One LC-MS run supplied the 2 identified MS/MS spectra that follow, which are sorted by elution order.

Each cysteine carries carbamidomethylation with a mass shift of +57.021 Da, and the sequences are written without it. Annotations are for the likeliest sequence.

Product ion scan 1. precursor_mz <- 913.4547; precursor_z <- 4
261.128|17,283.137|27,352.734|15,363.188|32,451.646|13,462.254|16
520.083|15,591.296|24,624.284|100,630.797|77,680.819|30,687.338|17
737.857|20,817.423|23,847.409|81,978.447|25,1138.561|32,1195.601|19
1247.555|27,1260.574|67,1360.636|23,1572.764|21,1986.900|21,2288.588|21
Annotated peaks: y3 +TDK at 363.188, y4 +V at 462.254, y5 +E at 591.296, y8 +NAA at 847.409, y9 +M at 978.447, y12 +PNA at 1260.574, y12(2+) at 630.797, y13(2+) +L at 687.338, b2 +M(ox)L at 261.128, b11 at 1247.555, b11(2+) at 624.284, b12 +L at 1360.636, b12(2+) at 680.819, b14 +LV at 1572.764, b20(2+) at 1138.561, internal PNA at 283.137
Sequence: M(ox)LSEDELRDAALLVFANKQDLPNAMNAAEVTDK at M+2
Confidence: 0.90
Formula: C155H254N42O55S2
Monoisotopic mass: 3647.7811 Da
Matched intensity: 81%
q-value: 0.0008
Protein: ADP-ribosylation factor (TRIADDRAFT_63238, B3RQZ1)

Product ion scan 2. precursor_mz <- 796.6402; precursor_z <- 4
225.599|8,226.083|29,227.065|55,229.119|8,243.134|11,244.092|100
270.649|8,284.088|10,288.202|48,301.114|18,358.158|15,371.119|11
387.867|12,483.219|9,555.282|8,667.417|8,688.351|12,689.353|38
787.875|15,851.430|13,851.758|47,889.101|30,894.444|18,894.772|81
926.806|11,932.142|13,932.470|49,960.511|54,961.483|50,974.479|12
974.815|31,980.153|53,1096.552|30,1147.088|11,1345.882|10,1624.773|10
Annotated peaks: y2 +LR at 288.202, y6 at 689.353, y9 +GTI at 960.511, y13(2+) at 688.351, y20(2+) at 1096.552, y23(3+) +DFV at 851.758, y24(3+) +E at 894.772, y25(3+) +L at 932.470, y26(3+) +S at 961.483, b2 +DQ at 244.092, b3 +G at 301.114, b2-H2O at 226.083, b2-NH3 at 227.065, b3-NH3 at 284.088, b4-NH3 at 371.119, b5-H2O at 483.219, internal VE at 229.119, internal LE at 243.134, internal LED at 358.158
Sequence: DQGSLEDFVEGLRVFDKDGN(deam)GTINSAELR at M+1
Confidence: 0.85
Formula: C135H212N38O51
Monoisotopic mass: 3181.5164 Da
Matched intensity: 71%
Protein: EF-hand domain-containing protein (TRIADDRAFT_60842, B3S9B3)

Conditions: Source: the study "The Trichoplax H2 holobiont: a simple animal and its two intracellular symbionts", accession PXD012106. Biological source: Trichoplax sp. H2. The sample: material: whole animals. Proteins were cut into peptides with trypsin. Spectra from Q Exactive, fragmentation method HCD.